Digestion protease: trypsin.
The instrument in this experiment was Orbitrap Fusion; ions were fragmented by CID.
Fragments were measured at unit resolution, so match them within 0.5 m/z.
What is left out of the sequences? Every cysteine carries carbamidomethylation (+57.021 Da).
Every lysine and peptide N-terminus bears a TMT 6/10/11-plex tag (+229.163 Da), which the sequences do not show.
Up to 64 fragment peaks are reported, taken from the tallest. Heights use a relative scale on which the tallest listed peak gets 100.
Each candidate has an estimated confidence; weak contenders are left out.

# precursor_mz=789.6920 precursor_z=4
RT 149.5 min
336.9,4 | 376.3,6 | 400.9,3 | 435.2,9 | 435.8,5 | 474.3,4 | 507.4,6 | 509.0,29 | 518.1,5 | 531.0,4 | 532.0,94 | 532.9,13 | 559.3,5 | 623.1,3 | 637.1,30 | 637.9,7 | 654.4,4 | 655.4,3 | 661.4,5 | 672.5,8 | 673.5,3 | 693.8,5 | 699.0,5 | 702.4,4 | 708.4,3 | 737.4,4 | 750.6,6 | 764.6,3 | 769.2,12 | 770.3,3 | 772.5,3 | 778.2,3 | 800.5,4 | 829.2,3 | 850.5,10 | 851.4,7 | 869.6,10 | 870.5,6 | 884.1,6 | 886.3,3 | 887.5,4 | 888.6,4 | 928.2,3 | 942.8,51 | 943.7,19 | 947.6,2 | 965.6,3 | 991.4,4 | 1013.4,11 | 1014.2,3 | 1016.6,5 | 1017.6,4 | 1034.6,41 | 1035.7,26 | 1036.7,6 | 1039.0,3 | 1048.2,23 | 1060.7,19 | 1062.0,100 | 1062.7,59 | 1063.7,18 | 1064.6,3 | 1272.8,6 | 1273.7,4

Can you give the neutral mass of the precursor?
3154.739 Da, i.e. (m/z − 1.00728) × 4.

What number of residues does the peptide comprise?
Residues: 24.

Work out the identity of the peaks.
  376.3 y1
  507.4 y2
  965.6 y6
  532.0 y7++
  1272.8 y9
  637.1 y9++
  1013.4 y16++
  1062.0 y17++
  559.3 b3
  672.5 b4
  800.5 b5
  887.5 b6
  1034.6 b7
  942.8 b15++
  947.6 y6-H2O
  869.6 b6-H2O
  850.5 y5-H2O or y13++
  673.5 b4 iso1
  1035.7 b7 iso1
  1273.7 y9 iso1

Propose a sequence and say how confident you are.
SEIIQSFPPLDSLNLPLPPVDFMK (confident, 99%)

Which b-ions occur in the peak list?
b3, b4, b5, b6, b7 and b15.

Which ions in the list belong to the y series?
y1, y2, y6, y7, y9, y16 and y17.

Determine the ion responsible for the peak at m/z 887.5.
That's b6 at m/z 887.5, in other words the first 6 residues (SEIIQS), charge 1+.

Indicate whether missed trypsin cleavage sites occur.
No missed cleavages.